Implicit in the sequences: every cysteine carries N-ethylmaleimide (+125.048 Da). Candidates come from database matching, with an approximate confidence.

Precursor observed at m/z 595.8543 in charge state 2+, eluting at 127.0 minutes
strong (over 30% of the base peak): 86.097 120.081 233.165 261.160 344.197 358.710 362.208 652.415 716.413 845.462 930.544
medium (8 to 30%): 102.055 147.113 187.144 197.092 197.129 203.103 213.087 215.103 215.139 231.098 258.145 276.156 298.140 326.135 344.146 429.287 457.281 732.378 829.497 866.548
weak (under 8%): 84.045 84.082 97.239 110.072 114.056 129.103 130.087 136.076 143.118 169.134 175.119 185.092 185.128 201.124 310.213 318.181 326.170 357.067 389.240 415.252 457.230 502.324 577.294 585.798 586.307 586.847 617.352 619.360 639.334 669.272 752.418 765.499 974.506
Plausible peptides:
1) FLTLPAM(+15.99)ILR (confident, 99%)
Modified residues: oxidation on M7; Molecular formula: C56H95N13O13S; Calculated mass: 1189.6893 Da; Precursor mass error: +4.0 ppm; Share of listed intensity explained: 63%; Bond coverage: 5 of 9; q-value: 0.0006; Organism: Drosophila melanogaster; Measured neutral mass: 1189.694 Da
Peaks accounted for: {"86.097": "imm. L/I", "120.081": "imm. F", "175.119": "y(1)", "187.144": "LT-28 internal", "197.129": "LT-18 internal", "215.139": "LT internal", "233.165": "a(2)", "261.160": "b(2)", "344.197": "b(3)-18", "358.710": "y(6)^2+", "362.208": "b(3)", "415.252": "y(7)^2+", "457.281": "b(4)-18", "586.847": "p-18^2+", "619.360": "y(5)", "652.415": "y(6)-64", "716.413": "y(6)", "765.499": "y(7)-64", "829.497": "y(7)", "866.548": "y(8)-64", "930.544": "y(8)"}

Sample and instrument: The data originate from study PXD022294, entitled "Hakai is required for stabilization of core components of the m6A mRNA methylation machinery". organism=Drosophila melanogaster. Sample conditions: strain: S2R+; material: cells; silac mix: Hakai knockdown (heavy) vs lacZ control knockdown (light), forward. Enzyme used for proteolysis: trypsin. Spectra were recorded on Q Exactive Plus using HCD fragmentation.